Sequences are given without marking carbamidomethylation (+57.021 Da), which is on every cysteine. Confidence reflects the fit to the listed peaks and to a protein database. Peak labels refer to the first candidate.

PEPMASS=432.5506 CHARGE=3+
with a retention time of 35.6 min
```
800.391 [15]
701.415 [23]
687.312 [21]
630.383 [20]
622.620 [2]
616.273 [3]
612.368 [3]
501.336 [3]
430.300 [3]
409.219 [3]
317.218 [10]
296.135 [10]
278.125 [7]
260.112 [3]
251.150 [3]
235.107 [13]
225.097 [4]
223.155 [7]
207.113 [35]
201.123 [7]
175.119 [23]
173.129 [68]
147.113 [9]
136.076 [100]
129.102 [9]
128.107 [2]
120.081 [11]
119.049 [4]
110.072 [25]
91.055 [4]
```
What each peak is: 175.119 [y_1] | 616.273 [y_4] | 687.312 [y_5] | 800.391 [y_6] | 201.123 [b_2] | 173.129 [a_2] | 207.113 [internal AY-CO] | 223.155 [internal HL-CO] | 225.097 [internal SH] | 235.107 [internal AY] | 251.150 [internal HL] | 278.125 [internal ASH-H2O] | 296.135 [internal ASH] | 409.219 [internal LASH] | 110.072 [Imm-H] | 136.076 [Imm-Y]
Call: SLASHLAYYDR [confident]
Modifications: none
Precursor error: -0.5 ppm
Explained intensity: 76%
Cleavages seen: 5 of 10
Residues the ladder does not order: S1-L2, A3-H5, Y8-D10

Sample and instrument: The sample was sourced from Microbacterium sp. The sample: strain: HG3. Proteins were proteolysed with trypsin. Run on Q Exactive HF.